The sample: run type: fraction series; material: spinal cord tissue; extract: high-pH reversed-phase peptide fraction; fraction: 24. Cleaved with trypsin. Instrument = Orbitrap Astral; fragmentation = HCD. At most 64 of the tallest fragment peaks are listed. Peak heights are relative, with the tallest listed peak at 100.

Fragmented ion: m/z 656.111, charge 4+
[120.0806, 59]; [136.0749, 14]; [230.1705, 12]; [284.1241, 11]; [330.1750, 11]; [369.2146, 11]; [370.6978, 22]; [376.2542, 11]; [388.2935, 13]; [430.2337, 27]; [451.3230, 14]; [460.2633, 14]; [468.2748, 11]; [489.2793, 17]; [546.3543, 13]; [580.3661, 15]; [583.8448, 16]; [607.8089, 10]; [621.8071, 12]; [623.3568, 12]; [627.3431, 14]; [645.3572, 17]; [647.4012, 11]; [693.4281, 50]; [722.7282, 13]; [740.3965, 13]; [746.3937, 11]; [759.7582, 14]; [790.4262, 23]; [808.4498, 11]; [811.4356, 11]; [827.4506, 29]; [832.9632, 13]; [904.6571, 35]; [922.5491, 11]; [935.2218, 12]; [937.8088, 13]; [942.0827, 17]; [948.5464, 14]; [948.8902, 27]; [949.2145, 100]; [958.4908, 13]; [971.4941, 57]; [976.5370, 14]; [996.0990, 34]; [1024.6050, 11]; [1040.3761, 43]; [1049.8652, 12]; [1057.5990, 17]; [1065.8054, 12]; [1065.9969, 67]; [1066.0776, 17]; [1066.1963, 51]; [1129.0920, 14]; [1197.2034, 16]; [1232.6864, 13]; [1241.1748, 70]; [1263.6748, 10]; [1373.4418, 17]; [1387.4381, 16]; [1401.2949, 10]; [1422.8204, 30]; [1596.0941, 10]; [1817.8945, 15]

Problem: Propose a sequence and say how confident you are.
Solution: [TMTpro]-ALGFPEGLVIQAYFAC[Carbamidomethyl]EK[TMTpro] (99%)

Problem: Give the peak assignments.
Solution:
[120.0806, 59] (Imm-F); [136.0749, 14] (Imm-Y); [230.1705, 12] (?); [284.1241, 11] (?); [330.1750, 11] (?); [369.2146, 11] (?); [370.6978, 22] (y3(2+)); [376.2542, 11] (b1); [388.2935, 13] (?); [430.2337, 27] (?); [451.3230, 14] (y1); [460.2633, 14] (?); [468.2748, 11] (?); [489.2793, 17] (?); [546.3543, 13] (b3); [580.3661, 15] (y2); [583.8448, 16] (?); [607.8089, 10] (?); [621.8071, 12] (?); [623.3568, 12] (?); [627.3431, 14] (?); [645.3572, 17] (?); [647.4012, 11] (?); [693.4281, 50] (b4); [722.7282, 13] (?); [740.3965, 13] (y3); [746.3937, 11] (?); [759.7582, 14] (?); [790.4262, 23] (?); [808.4498, 11] (?); [811.4356, 11] (y4); [827.4506, 29] (?); [832.9632, 13] (?); [904.6571, 35] (?); [922.5491, 11] (?); [935.2218, 12] (?); [937.8088, 13] (?); [942.0827, 17] (?); [948.5464, 14] (a7); [948.8902, 27] (?); [949.2145, 100] (?); [958.4908, 13] (y5); [971.4941, 57] (?); [976.5370, 14] (b7); [996.0990, 34] (?); [1024.6050, 11] (?); [1040.3761, 43] (?); [1049.8652, 12] (?); [1057.5990, 17] (?); [1065.8054, 12] (?); [1065.9969, 67] (?); [1066.0776, 17] (?); [1066.1963, 51] (?); [1129.0920, 14] (?); [1197.2034, 16] (?); [1232.6864, 13] (?); [1241.1748, 70] (?); [1263.6748, 10] (?); [1373.4418, 17] (?); [1387.4381, 16] (?); [1401.2949, 10] (?); [1422.8204, 30] (?); [1596.0941, 10] (?); [1817.8945, 15] (?)

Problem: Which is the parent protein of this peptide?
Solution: UV excision repair protein RAD23 homolog B (RAD23B, P54727), residues 375 to 392.